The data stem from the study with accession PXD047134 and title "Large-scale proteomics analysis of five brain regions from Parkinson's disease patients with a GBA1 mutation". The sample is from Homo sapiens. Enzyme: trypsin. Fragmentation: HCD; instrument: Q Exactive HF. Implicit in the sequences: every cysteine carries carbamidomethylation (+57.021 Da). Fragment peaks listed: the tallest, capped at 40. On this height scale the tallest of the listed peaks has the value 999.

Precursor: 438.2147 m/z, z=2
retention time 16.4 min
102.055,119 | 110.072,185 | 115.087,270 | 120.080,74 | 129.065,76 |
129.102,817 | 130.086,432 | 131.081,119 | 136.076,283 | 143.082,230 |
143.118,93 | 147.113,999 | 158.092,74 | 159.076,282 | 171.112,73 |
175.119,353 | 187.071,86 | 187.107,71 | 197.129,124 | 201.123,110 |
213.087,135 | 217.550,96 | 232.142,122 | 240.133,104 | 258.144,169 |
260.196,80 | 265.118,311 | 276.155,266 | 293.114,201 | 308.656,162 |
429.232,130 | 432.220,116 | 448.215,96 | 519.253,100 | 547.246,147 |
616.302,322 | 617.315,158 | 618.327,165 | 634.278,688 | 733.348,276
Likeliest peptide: AAVSDQER, 99%
Mods: none
Elemental formula: C34H58N12O15
Monoisotopic mass: 874.4145 Da
Explained intensity: 33%
Protein: Ryanodine receptor 2 (RYR2, Q92736)
Protein positions: 3442-3449
Taxon: Homo sapiens
Neutral mass: 874.415 Da
Residues whose order the peaks leave open: Q6-E7
Annotated peaks: imm E at 102.055, a2 at 115.087, b2 at 143.082, y1-NH3 at 158.092, y1 at 175.119, int. AVS-H2O at 240.133, int. AVS at 258.144, y4-H2O 2+ at 265.118, y3 at 432.220, y4 at 547.246, y5 at 634.278, y6 at 733.348